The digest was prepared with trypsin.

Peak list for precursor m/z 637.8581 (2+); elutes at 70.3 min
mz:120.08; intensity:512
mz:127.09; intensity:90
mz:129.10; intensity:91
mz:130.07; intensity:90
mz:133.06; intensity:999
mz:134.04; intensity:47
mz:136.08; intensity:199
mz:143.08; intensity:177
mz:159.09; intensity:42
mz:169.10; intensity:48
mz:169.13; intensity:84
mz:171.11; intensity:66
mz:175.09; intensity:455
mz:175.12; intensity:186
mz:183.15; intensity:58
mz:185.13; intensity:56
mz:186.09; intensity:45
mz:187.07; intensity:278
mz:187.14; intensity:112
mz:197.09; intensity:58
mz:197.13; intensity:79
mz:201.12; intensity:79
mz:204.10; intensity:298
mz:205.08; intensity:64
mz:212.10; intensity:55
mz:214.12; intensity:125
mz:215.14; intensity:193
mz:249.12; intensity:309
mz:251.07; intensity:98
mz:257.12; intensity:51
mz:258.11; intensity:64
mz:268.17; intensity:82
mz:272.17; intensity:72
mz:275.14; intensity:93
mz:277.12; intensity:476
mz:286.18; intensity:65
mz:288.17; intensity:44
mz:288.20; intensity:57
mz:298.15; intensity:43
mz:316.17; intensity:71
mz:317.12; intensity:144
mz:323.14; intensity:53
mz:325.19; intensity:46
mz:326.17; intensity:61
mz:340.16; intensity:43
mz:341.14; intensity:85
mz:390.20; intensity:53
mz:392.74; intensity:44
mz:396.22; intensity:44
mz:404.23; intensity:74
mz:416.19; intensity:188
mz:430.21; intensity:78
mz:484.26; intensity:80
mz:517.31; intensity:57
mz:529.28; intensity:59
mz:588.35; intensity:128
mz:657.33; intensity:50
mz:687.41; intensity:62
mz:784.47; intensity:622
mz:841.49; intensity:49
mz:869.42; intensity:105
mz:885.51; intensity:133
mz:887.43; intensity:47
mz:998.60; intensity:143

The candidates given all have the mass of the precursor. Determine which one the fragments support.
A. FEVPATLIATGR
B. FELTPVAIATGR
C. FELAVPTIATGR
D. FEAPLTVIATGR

Option B, FELTPVAIATGR.

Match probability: 99%
Explained peaks: y8 (784.47), imm. F (120.08), b2 (277.12), a2 (249.12), y1 (175.12), y10 (998.60), y9 (885.51), y6 (588.35), int(PVA) (268.17), y4 (404.23), int(IAT) (286.18), y7 (687.41), y5 (517.31), b3 (390.20), y8^2 (392.74)